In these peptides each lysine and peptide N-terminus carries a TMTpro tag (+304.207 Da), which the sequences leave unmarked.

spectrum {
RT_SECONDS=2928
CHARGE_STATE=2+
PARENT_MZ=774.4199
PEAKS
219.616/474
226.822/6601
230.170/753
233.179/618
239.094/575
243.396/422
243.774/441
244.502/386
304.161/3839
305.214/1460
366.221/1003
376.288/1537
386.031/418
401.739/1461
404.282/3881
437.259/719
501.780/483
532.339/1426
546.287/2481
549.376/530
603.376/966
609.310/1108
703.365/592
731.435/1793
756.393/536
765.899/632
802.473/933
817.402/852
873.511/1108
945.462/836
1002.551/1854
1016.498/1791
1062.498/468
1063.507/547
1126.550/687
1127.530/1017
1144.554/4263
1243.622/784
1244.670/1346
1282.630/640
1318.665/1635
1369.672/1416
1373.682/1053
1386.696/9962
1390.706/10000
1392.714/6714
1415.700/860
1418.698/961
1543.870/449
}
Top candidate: VQAQAAELEER - confident, 99%
Chemical formula: C59[13C]7H111N17[15N]2O23; Mass error: -1.5 ppm; Share of listed intensity explained: 38%; Bonds covered: 8 of 10; Taxon: Bdellovibrio bacteriovorus; Precursor neutral mass: 1546.825 Da; Residues whose order the peaks leave open: L8-E9, E10-R11
Peak annotations:
  304.16 y2
  305.21 intact tag
  376.29 a1
  404.28 b1
  532.34 b2
  546.29 y4
  603.38 b3
  731.44 b4
  765.90 prec-NH3^2
  802.47 b5
  817.40 y7
  873.51 b6
  945.46 y8
  1002.55 b7
  1016.50 y9
  1126.55 y10-H2O
  1127.53 y10-NH3
  1144.55 y10
  1244.67 b9

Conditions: The sample was sourced from Bdellovibrio bacteriovorus HD100. Recorded for this sample: strain: HD100 and K-12 MG1655; material: cell pellet; genotype: wild type; medium: Ca/HEPES buffer. Cleaved with trypsin. MS/MS acquired on Orbitrap Fusion Lumos.